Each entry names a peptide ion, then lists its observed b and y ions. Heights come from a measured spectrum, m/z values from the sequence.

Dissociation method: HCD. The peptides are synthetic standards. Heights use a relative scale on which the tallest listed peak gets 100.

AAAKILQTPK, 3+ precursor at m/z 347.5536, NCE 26
143.081	35	b2
147.113	10	y1
214.119	1	b3
244.166	55	y2
342.214	5	b4
345.213	26	y3
414.271	53	y7^2
449.790	56	y8^2
455.298	7	b5
473.272	21	y4
485.308	71	y9^2
586.356	70	y5
696.440	1	b7
699.440	100	y6
827.535	10	y7

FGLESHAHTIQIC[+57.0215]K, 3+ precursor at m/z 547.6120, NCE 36
147.113	21	y1
205.097	37	b2
307.143	100	y2
318.181	5	b3
420.228	25	y3
440.209	2	b8^2
450.242	4	y7^2
485.761	2	y8^2
490.733	5	b9^2
547.275	2	b10^2
548.286	22	y4
554.290	14	y9^2
597.806	20	y10^2
611.304	3	b11^2
661.370	11	y5
662.327	14	y11^2
671.315	2	b6
718.869	6	y12^2
742.352	2	b7
747.380	26	y13^2
762.418	19	y6
899.477	24	y7
970.514	18	y8
980.458	2	b9
1093.542	2	b10
1107.573	2	y9
1194.605	2	y10
1323.647	1	y11

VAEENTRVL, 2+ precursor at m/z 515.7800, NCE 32
132.102	5	y1
171.113	44	b2
231.170	3	y2
300.155	6	b3
387.271	7	y3
400.698	2	b7^2
429.198	1	b4
488.319	12	y4
602.362	39	y5
731.405	55	y6
800.390	8	b7
860.447	100	y7
899.458	1	b8
931.484	70	y8

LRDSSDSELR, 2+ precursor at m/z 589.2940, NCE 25
175.119	17	y1
270.192	7	b2
288.203	100	y2
385.219	9	b3
445.696	2	b8^2
504.278	69	y4
559.283	2	b5
674.310	70	b6
706.337	3	y6
793.369	13	y7
890.385	91	b8
908.396	21	y8
1003.469	16	b9

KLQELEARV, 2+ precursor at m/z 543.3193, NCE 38
242.186	9	b2
274.187	4	y2
345.224	39	y3
370.245	5	b3
474.267	16	y4
484.780	2	b8^2
499.287	1	b4
587.351	35	y5
612.372	1	b5
716.394	47	y6
741.414	2	b6
812.451	1	b7
844.452	100	y7
957.536	78	y8

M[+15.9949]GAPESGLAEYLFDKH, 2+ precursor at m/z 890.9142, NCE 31
156.077	42	y1
205.064	100	b2
276.101	82	b3
284.172	14	y2
399.199	9	y3
502.197	3	b5
546.267	13	y4
589.229	2	b6
640.320	3	y11^2
646.250	1	b7
659.351	10	y5
753.367	34	y13^2
759.334	3	b8
788.886	4	y14^2
822.414	11	y6
830.371	2	b9
951.457	7	y7
959.414	3	b10
1022.494	13	y8
1122.477	1	b11
1135.578	4	y9
1192.600	7	y10
1279.632	12	y11
1408.674	3	y12
1505.727	34	y13

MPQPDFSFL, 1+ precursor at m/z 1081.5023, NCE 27
229.101	5	b2
357.159	23	b3
569.239	17	b5
716.307	23	b6
725.350	100	y6
803.339	13	b7
853.409	11	y7
950.462	27	y8

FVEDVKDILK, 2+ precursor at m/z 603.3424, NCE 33
147.113	42	y1
247.144	59	b2
260.197	16	y2
358.239	5	y6^2
373.281	15	y3
376.187	6	b3
415.753	6	y7^2
480.274	26	y8^2
488.308	25	y4
491.214	16	b4
529.808	32	y9^2
590.282	4	b5
616.403	24	y5
715.471	26	y6
718.377	1	b6
830.498	37	y7
833.404	15	b7
946.488	10	b8
959.541	100	y8
1058.609	12	y9